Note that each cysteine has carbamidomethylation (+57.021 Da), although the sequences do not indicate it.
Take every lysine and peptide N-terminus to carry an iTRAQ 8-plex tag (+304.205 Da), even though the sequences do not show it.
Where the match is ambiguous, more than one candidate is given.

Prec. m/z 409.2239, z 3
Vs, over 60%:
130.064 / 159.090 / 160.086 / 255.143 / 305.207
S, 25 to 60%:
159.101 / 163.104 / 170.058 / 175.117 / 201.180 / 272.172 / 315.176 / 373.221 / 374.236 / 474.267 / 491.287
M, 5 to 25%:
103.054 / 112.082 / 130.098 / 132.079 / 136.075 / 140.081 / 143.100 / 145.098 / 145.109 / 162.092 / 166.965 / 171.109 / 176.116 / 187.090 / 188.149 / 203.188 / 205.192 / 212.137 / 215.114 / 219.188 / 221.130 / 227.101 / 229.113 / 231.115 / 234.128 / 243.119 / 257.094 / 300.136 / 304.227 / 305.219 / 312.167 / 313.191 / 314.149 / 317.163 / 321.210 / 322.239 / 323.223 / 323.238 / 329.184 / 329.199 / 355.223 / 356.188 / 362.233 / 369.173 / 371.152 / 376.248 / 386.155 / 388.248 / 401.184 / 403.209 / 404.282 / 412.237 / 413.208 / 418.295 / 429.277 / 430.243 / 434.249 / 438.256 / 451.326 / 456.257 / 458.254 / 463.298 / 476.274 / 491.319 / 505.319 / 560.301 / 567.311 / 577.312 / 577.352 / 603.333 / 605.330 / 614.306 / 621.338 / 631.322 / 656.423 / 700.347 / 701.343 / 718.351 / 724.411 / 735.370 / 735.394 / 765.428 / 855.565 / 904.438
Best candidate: WNFTTPR (0.99)
Chemical formula: C50[13C]7H84N15[15N]O14
Error: -4.8 ppm
Intensity explained: 28%
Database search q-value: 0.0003
Protein: Cytoskeleton-associated protein 5 (Ckap5, A2AGT5)
Protein's organism: Mus musculus
Observed mass: 1224.650 Da
Assigned peaks: imm(W) = 159.090 | y2-NH3 = 255.143 | y4 = 474.267 | y1 = 175.117 | y3 = 373.221 | y2 = 272.172 | b1 = 491.287 | b2 = 605.330 | a1 = 463.298 | y5 = 621.338 | y6 = 735.370 | y6-NH3 = 718.351 | y5-H2O = 603.333 | y3-NH3 = 356.188 | y4-H2O = 456.257 | a3 = 724.411

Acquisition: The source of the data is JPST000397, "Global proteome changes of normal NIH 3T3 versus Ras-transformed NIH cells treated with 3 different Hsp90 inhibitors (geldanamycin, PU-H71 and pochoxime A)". Organism: Mus musculus. Experimental condition: material: cultured fibroblast cells; time: 24 h treatment; medium: DMEM with 10% fetal bovine serum; mixed in run: normal NIH-3T3 and Ras-transformed NIH-3T3 cells treated with vehicle (DMSO), geldanamycin, PU-H71 or pochoxime A. Proteolytic enzyme: trypsin. Tandem mass spectra were obtained on TripleTOF 5600.